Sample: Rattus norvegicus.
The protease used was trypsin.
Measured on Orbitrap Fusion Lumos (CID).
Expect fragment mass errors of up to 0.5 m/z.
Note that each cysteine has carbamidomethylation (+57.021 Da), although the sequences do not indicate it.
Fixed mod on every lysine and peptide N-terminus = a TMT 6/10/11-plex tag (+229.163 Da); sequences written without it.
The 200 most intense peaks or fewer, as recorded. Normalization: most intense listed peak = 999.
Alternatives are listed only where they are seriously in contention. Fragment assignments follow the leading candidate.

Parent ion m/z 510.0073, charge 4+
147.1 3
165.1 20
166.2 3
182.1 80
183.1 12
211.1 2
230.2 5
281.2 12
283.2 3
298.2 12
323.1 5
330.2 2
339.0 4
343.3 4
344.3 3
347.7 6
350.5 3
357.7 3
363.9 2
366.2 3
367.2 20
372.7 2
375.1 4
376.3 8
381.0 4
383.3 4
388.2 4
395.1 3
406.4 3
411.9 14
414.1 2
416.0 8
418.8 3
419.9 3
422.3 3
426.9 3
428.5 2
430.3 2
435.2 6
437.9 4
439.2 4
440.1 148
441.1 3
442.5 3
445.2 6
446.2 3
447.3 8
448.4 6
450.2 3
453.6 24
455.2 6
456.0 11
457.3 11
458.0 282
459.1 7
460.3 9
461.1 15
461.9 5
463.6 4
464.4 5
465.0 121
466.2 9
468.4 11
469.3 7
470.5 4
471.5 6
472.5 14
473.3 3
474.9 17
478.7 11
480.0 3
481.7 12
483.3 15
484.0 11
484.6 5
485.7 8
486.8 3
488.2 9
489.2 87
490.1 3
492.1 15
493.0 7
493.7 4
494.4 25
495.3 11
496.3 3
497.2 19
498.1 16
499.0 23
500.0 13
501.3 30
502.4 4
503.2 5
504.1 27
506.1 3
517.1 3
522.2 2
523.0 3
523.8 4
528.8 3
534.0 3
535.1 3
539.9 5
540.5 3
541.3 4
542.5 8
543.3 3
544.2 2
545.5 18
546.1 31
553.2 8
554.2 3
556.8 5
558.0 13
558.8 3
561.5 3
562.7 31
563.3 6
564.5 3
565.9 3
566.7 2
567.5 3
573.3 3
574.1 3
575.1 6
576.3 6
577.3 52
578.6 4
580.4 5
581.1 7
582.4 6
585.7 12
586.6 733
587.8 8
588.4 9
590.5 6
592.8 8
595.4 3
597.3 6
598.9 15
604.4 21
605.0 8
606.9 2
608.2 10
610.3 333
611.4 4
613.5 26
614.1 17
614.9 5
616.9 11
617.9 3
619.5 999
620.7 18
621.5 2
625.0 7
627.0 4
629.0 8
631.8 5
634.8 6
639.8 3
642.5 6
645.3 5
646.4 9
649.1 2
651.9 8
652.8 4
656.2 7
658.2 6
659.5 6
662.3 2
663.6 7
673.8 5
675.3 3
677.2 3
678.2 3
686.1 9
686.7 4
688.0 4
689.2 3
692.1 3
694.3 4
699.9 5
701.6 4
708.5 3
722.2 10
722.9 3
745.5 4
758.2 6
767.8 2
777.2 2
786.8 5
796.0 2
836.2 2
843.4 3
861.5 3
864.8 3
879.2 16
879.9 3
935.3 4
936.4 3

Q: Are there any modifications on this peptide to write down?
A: No, none to report.

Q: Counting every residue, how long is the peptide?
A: Residue count: 16.

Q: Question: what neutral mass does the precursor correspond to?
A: Mass (neutral) 2036.000 Da, computed as (m/z − 1.00728) × 4.

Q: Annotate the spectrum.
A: 182.1: y(1), 367.2: b(1), 562.7: b(13) 3+, 577.3: b(3)-H2O, 586.6: b(14) 3+, 619.5: b(15) 3+

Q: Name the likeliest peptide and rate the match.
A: HVEVQVFGDHHGNAVY
Probability: 98%